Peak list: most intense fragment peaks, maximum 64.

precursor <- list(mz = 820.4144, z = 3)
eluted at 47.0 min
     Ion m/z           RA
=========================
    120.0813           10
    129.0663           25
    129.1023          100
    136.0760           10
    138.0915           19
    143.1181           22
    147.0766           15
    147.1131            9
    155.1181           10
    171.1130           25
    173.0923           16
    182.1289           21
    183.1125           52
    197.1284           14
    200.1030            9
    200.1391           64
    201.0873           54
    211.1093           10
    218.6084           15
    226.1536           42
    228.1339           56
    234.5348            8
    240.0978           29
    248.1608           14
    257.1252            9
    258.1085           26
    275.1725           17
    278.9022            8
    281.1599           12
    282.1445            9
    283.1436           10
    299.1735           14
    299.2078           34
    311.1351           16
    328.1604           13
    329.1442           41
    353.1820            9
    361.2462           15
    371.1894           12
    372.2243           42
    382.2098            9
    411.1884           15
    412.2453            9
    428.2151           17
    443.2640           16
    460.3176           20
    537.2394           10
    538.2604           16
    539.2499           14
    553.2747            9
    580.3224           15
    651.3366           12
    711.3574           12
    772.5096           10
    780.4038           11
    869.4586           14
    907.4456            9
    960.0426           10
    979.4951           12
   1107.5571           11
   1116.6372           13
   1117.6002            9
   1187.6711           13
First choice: QVAEQLAEQVQQAQQAEHAPKQ, probability 90%
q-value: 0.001
Neutral mass: 2458.221 Da
Specificity: one end was not made by the enzyme
Interpreted peaks: y1-H2O at 129.0663 | y2 2+ at 138.0915 | y1 at 147.0766 | a2 at 200.1391 | b2-NH3 at 211.1093 | b2 at 228.1339 | y2 at 275.1725 | b3-H2O at 281.1599 | b3-NH3 at 282.1445 | b3 at 299.1735 | int(AEQ-H2O) at 311.1351 | int(QQA) at 328.1604 | int(AEQ) at 329.1442 | y3 at 372.2243 | b4-NH3 at 411.1884 | b4 at 428.2151 | y4 at 443.2640 | b5-H2O at 538.2604 | b5-NH3 at 539.2499 | y5 at 580.3224 | y7 at 780.4038 | b9-H2O at 979.4951 | y10 at 1107.5571

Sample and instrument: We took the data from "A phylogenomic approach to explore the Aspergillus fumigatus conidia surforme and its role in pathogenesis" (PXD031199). Sample conditions: material: conidial surface peptides (trypsin shaving); medium: potato dextrose agar. Protein digestion was performed with trypsin. Mass spectrometer: Q Exactive HF.